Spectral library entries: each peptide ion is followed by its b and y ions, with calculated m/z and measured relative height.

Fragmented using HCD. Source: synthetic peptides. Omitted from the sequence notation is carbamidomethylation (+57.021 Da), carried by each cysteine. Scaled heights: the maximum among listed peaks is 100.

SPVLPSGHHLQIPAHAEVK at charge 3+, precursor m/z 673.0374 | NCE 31
147.113 7 y1
185.092 18 b2
246.181 6 y2
284.160 49 b3
397.245 17 b4
446.261 5 y4
577.309 5 b11++
583.320 4 y5
621.851 4 y11++
633.851 2 b12++
751.410 28 y7
762.408 6 y14++
810.934 100 y15++
864.494 5 y8
867.476 26 y16++
917.010 10 y17++
992.552 6 y9
1105.636 6 y10
1242.695 2 y11

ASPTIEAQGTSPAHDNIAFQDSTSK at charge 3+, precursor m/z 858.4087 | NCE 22
147.113 2 y1
159.076 28 b2
234.145 3 y2
256.129 7 b3
335.193 1 y3
357.177 17 b4
422.225 10 y4
470.261 19 b5
537.251 6 y5
599.304 15 b6
665.310 5 y6
670.341 11 b7
681.818 7 y12++
717.336 2 y13++
765.863 33 y14++
789.363 3 b16++
798.399 13 b8
809.379 36 y15++
812.378 11 y7
845.905 5 b17++
855.421 5 b9
859.903 18 y16++
881.424 4 b18++
883.416 21 y8
888.413 77 y17++
952.443 32 y18++
956.468 3 b10
987.961 70 y19++
996.500 3 y9
1043.500 9 b11
1052.483 100 y20++
1109.025 31 y21++
1110.543 12 y10
1159.548 23 y22++
1208.075 39 y23++
1225.570 4 y11
1530.718 2 y14

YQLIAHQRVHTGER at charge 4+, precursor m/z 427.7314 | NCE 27
175.119 5 y1
181.095 26 y3++
231.619 1 y4++
292.129 19 b2
300.148 1 y5++
304.162 1 y2
349.683 1 y6++
361.183 4 y3
373.864 19 y9+++
397.543 31 y10+++
405.213 3 b3
416.232 1 b10+++
427.730 18 b7++
427.733 18 y7++
435.237 30 y11+++
462.231 8 y4
472.932 100 y12+++
491.762 30 y8++
505.780 1 b8++
515.618 11 y13+++
555.314 1 b9++
560.292 35 y9++
595.810 92 y10++
599.290 3 y5
623.844 1 b10++
652.353 29 y11++
674.368 1 b11++
698.358 2 y6
708.895 3 y12++

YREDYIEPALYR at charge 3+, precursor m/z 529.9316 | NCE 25
175.119 3 y1
226.137 1 y3++
261.655 1 y4++
282.624 1 b4++
310.182 77 y5++
320.172 1 b2
338.182 10 y2
364.156 3 b5++
374.703 1 y6++
420.698 3 b6++
431.245 1 y7++
449.214 1 b3
451.266 9 y3
485.219 4 b7++
522.303 13 y4
533.746 1 b8++
564.241 7 b4
569.264 1 b9++
619.356 100 y5
625.806 1 b10++
727.305 46 b5
748.399 15 y6
840.389 28 b6
861.483 1 y7
969.431 22 b7
1137.521 1 b9
1250.605 1 b10

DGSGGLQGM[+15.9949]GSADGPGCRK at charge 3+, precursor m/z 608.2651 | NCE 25
147.113 1 y1
173.056 14 b2
260.088 14 b3
303.214 1 y2
309.163 1 y5++
317.109 4 b4
337.674 18 y6++
374.131 6 b5
395.187 2 y7++
430.706 2 y8++
474.222 1 y9++
487.215 7 b6
502.733 9 y10++
520.266 1 y4
576.250 7 y11++
604.761 100 y12++
615.273 5 b7
617.319 3 y5
668.790 81 y13++
672.295 1 b8
674.340 19 y6
725.332 31 y14++
753.843 53 y15++
782.354 94 y16++
789.367 3 y7
819.330 1 b9
825.870 27 y17++
854.380 2 y18++
860.404 1 y8
947.436 1 y9
1004.458 3 y10
1034.421 1 b12
1149.448 1 b13
1151.493 1 y11
1208.515 1 y12
1336.573 1 y13

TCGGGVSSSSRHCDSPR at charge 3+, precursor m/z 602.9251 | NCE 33
262.086 9 b2
359.204 14 y3
433.150 3 b5
594.762 6 y10++
638.278 15 y11++
687.813 5 y12++
716.323 7 y13++
744.834 18 y14++
773.345 100 y15++
853.360 13 y16++

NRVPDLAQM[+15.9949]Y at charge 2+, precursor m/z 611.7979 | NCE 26
182.081 18 y1
271.151 10 b2
329.117 68 y2
348.195 3 b6++
370.220 32 b3
383.714 18 b7++
447.743 34 b8++
457.175 14 y3
521.261 69 b9++
528.212 6 y4
582.299 26 b5
641.296 2 y5
695.383 44 b6
766.421 67 b7
853.376 21 y7
894.479 100 b8
952.444 5 y8
1041.515 11 b9

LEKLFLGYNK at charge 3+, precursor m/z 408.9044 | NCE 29
147.113 19 y1
243.134 7 b2
261.156 44 y2
297.666 2 y5++
371.229 15 b3
424.219 13 y3
481.241 100 y4
484.313 12 b4
491.790 13 y8++
556.311 7 y9++
594.325 34 y5
631.381 20 b5
741.393 25 y6
854.477 25 y7

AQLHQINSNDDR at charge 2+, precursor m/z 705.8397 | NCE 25
175.119 17 y1
200.103 36 b2
290.146 47 y2
313.187 10 b3
450.246 29 b4
549.750 100 y9++
578.305 40 b5
606.248 10 y5
606.292 62 y10++
691.389 27 b6
720.291 37 y6
805.432 11 b7
833.375 50 y7
961.433 71 y8
1098.492 37 y9
1121.533 35 b10
1211.576 19 y10
1236.560 12 b11

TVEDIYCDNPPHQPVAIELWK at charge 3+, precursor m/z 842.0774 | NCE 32
147.113 38 y1
201.123 100 b2
330.166 14 b3
333.192 50 y2
445.193 44 b4
446.276 14 y3
575.319 18 y4
610.843 9 y10++
659.369 7 y11++
688.403 8 y5
707.896 68 y12++
759.440 7 y6
764.917 13 y13++
785.336 6 b13++
822.431 13 y14++
902.446 16 y15++
955.561 43 y8
983.978 26 y16++
1040.520 10 y17++
1083.620 16 y9
1162.554 11 y19++
1220.679 11 y10
1317.731 17 y11
1414.784 20 y12
1528.827 5 y13
1643.854 6 y14

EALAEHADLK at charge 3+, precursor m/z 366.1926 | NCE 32
147.113 55 y1
201.087 11 b2
260.197 100 y2
292.164 28 y5++
314.171 1 b3
356.685 5 y6++
375.224 10 y3
392.203 25 y7++
446.261 23 y4
448.745 5 y8++
583.320 29 y5
712.362 10 y6
783.400 15 y7

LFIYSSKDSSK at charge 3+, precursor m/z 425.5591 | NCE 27
147.113 8 y1
234.145 2 y2
261.160 55 b2
282.653 1 y5++
321.177 14 y3
326.169 2 y6++
369.685 13 y7++
374.244 1 b3
436.204 11 y4
451.217 81 y8++
507.759 94 y9++
537.307 2 b4
564.299 7 y5
581.293 69 y10++
651.331 20 y6
738.363 100 y7
901.426 99 y8
1014.510 2 y9

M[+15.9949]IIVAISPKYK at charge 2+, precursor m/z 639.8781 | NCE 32
147.113 4 y1
261.127 83 b2
310.176 12 y2
368.224 1 y6++
374.211 100 b3
403.742 1 y7++
438.271 4 y3
453.276 3 y8++
473.279 12 b4
509.818 3 y9++
535.324 52 y4
544.316 10 b5
566.360 1 y10++
622.356 35 y5
657.400 2 b6
735.440 24 y6
744.432 1 b7
806.477 60 y7
905.545 78 y8
1018.630 56 y9
1131.714 3 y10